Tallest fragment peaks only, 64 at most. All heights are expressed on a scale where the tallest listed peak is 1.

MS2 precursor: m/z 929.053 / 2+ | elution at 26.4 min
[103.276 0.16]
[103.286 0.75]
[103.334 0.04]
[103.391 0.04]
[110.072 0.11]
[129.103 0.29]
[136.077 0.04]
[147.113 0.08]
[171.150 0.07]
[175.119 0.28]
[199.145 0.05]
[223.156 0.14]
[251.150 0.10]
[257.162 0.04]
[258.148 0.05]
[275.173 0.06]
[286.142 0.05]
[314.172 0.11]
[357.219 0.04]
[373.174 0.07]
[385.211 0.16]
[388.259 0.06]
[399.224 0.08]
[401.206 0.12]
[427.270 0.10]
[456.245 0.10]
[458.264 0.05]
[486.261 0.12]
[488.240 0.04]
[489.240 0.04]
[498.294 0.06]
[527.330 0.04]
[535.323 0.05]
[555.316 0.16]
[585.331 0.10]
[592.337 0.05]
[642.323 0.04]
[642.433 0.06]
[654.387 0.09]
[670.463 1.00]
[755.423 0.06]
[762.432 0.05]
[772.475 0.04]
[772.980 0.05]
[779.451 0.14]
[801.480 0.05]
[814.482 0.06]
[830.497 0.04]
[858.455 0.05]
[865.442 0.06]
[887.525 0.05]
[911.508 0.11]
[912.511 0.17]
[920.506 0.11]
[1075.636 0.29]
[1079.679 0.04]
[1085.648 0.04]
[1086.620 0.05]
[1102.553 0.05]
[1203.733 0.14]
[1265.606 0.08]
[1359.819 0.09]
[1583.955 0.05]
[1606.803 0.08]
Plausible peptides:
* VVDALGVKPAKPFFIQK (0.90)
Modifications: none
Molecular formula: C90H145N21O21
Theoretical neutral mass: 1856.0924 Da
Intensity explained: 31%
Protein match: Outer membrane protein assembly factor BamA (bamA, Q729H8)
Location: 18-34
Protein's organism: Nitratidesulfovibrio vulgaris
Explained peaks:
* 129.103 = y1-H2O
* 147.113 = y1
* 171.150 = a2
* 199.145 = b2
* 257.162 = y2-H2O
* 258.148 = y2-NH3
* 275.173 = y2
* 286.142 = internal VDA
* 314.172 = b3
* 385.211 = b4
* 388.259 = y3
* 399.224 = internal VDAL
* 498.294 = b5
* 535.323 = y4
* 555.316 = b6
* 654.387 = b7
* 772.475 = y14^2
* 772.980 = y14^2 13C
* 779.451 = y6
* 1075.636 = y9
* 1203.733 = y10
* 1359.819 = y12

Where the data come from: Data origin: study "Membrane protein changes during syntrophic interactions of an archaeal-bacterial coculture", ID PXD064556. The study covers Nitratidesulfovibrio vulgaris str. Hildenborough and Methanococcus maripaludis S2. Protease used: trypsin. Spectra were acquired by HCD fragmentation; the instrument was Orbitrap Exploris 480.